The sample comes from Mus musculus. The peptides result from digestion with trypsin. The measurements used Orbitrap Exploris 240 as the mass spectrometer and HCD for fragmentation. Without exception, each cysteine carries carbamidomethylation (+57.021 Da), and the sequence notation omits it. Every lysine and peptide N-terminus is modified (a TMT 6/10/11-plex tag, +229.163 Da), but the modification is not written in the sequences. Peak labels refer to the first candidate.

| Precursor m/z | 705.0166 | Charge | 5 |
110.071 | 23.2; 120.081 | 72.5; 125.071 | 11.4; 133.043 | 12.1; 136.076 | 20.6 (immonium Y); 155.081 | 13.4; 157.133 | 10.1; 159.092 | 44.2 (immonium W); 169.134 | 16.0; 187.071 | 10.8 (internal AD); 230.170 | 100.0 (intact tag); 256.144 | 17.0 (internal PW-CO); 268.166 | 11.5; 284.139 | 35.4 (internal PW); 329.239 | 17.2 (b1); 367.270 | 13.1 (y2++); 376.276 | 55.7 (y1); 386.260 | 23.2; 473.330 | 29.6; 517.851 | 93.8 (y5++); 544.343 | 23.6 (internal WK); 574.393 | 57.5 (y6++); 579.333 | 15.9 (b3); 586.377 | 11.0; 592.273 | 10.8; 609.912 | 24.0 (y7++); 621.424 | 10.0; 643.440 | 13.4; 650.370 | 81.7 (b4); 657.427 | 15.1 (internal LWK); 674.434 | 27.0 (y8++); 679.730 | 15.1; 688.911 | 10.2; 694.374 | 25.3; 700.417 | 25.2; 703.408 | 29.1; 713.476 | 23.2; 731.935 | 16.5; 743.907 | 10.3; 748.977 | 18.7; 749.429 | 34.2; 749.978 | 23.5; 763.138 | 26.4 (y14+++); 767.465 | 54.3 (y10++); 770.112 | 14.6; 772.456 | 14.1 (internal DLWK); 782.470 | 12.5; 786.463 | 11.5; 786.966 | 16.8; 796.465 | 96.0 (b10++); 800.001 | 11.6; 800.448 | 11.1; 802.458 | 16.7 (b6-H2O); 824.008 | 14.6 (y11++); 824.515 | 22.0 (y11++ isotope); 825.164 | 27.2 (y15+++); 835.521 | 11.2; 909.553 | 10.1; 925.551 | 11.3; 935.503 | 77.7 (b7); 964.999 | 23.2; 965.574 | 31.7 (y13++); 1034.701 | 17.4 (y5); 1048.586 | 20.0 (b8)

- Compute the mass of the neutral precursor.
  The neutral mass is 3520.047 Da, from (m/z − 1.00728) × 5.

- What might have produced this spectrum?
  VYSAVADLWKPWLGEEAISTLKK [firm]

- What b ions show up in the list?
  b1, b3, b4, b7, b8 and b10.

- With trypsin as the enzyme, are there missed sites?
  1 (after K22).

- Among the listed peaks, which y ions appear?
  y1, y2, y5, y6, y7, y8, y10, y11, y13, y14 and y15.